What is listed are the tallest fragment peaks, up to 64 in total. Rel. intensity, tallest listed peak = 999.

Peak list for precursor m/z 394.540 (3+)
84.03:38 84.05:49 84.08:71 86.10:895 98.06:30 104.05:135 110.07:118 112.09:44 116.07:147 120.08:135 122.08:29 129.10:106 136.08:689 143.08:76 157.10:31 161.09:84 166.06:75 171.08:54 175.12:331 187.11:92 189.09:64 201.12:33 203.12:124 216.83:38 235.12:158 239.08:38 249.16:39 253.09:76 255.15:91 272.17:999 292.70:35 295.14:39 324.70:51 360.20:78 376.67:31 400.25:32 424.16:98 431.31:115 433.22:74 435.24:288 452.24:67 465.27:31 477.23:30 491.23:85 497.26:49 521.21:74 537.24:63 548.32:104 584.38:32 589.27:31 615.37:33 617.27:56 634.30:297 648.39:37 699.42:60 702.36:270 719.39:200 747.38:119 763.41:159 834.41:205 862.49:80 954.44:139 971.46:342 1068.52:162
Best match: IPHDGNLYPR
Certainty: 99%
Modified residues: none | Molecular formula: C53H80N16O15 | Share of listed intensity explained: 69% | Species: Homo sapiens | Precursor neutral mass: 1180.598 Da | Order taken from the database: G5-N6
Peak annotations: 86.10: imm. L/I, 110.07: imm. H, 112.09: imm. R-NH3, 136.08: imm. Y, 175.12: y1, 235.12: internal-PH, 253.09: internal-HD, 255.15: y2-NH3, 272.17: y2, 360.20: y6(2+), 424.16: internal-HDGN, 435.24: y3, 477.23: y8-H2O(2+), 521.21: internal-PHDGN, 548.32: y4, 617.27: b6-NH3, 634.30: b6, 702.36: y6-NH3, 719.39: y6, 747.38: b7, 834.41: y7, 954.44: y8-NH3, 971.46: y8, 1068.52: y9

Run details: The specimen is from Homo sapiens. Conditions of this sample: extract: MHC class I immunoprecipitated peptides. The experiment did not involve protease digestion of the sample. What were the spectra measured on? orbitrap.